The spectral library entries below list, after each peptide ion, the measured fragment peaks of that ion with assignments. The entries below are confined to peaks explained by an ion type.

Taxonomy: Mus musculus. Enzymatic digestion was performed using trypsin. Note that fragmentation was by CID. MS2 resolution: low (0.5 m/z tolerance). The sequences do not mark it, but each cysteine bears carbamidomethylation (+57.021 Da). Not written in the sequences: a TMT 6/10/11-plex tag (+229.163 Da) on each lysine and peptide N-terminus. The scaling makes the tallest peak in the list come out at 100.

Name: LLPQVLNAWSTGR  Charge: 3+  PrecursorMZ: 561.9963
(232.10, 5.2) y2
(333.16, 8.5) y3
(390.81, 38.1) b5 2+
(396.19, 4.4) y7 2+
(420.16, 26.8) y4
(447.28, 48.3) b6 2+
(452.69, 8.0) y8 2+
(456.29, 5.7) b2
(502.12, 2.6) y9 2+
(504.42, 16.7) b7 2+
(539.92, 100.0) b8 2+
(556.07, 21.5) p-H2O 3+
(606.15, 38.5) y5
(607.14, 6.1) y5 isotope
(632.85, 28.4) b9 2+
(676.23, 12.6) b10 2+
(677.26, 16.2) y6
(681.18, 8.2) b4
(682.03, 1.8) b4 isotope
(717.74, 11.5) b11-H2O 2+
(780.25, 13.2) b5
(781.31, 3.2) b5 isotope
(791.19, 26.0) y7
(792.21, 4.0) y7 isotope
(904.44, 5.0) y8
How sure: 99%

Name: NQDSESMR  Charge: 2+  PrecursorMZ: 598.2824
(393.20, 31.5) y3
(569.33, 8.1) b3-H2O
(587.13, 100.0) b3
(589.11, 28.4) p-H2O 2+
(592.14, 23.4) y5-NH3
(609.22, 55.0) y5
(610.21, 8.9) y5 isotope
(803.28, 27.8) b5
(890.24, 11.4) b6
(1021.34, 8.7) b7
How sure: 90%

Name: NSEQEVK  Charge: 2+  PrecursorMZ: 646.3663
(344.24, 11.7) b1
(376.28, 28.2) y1
(475.31, 31.0) y2
(560.21, 23.1) b3
(561.10, 2.9) b3 isotope
(604.37, 10.0) y3
(637.68, 100.0) p-H2O 2+
(688.36, 10.5) b4
(715.36, 4.3) y4-NH3
(732.31, 20.2) y4
(817.32, 38.6) b5
(861.35, 8.1) y5
(916.40, 24.8) b6
(948.49, 20.3) y6
How sure: 99%

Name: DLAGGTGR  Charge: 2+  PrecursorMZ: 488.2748
(157.95, 10.7) y1-NH3
(175.10, 15.5) y1
(345.13, 84.7) b1
(390.01, 6.5) y4
(440.06, 6.1) b2-H2O
(447.13, 27.0) y5
(458.03, 32.2) b2
(459.04, 5.6) b2 isotope
(479.28, 100.0) p-H2O 2+
(518.15, 35.9) y6
(529.20, 41.6) b3
(530.16, 5.2) b3 isotope
(586.17, 23.0) b4
(631.13, 86.0) y7
(632.14, 13.6) y7 isotope
(643.12, 26.4) b5
(644.10, 4.3) b5 isotope
(716.22, 6.7) a6
(726.15, 4.7) b6-H2O
(744.12, 34.5) b6
(745.02, 4.3) b6 isotope
(801.14, 38.6) b7
(802.21, 6.7) b7 isotope
How sure: 99%

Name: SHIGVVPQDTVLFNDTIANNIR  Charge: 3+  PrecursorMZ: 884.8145
(362.21, 5.4) b5 2+
(402.18, 7.2) y3
(411.72, 10.6) b6 2+
(516.22, 25.9) y4
(517.23, 7.8) y4 isotope
(524.19, 5.2) b8 2+
(581.99, 19.9) b9 2+
(587.18, 51.8) y5
(588.15, 15.1) y5 isotope
(632.56, 21.0) b10 2+
(645.95, 6.9) y11 2+
(672.97, 52.1) b11-H2O 2+
(682.02, 86.0) b11 2+
(700.30, 13.0) y6
(723.21, 12.1) b5
(724.32, 5.8) b5 isotope
(738.24, 67.2) b12 2+
(801.34, 16.6) y7
(802.40, 9.7) y7 isotope
(812.18, 84.1) b13 2+
(822.33, 53.4) b6
(823.41, 26.3) b6 isotope
(858.75, 10.2) y15-NH3 2+ or y15-H2O 2+
(869.15, 46.9) b14 2+
(907.37, 22.0) y16-NH3 2+ or y16-H2O 2+
(915.80, 30.6) y16 2+
(926.77, 28.9) b15 2+
(977.17, 29.0) b16 2+
(1024.61, 16.9) b17-H2O 2+
(1030.37, 34.8) y9
(1031.40, 17.1) y9 isotope
(1033.83, 100.0) b17 2+
(1069.43, 70.9) b18 2+
(1126.42, 22.7) b19 2+
(1177.40, 25.1) y10
(1182.91, 8.9) b20 2+
(1290.59, 27.8) y11
(1291.66, 19.5) y11 isotope
How sure: 99%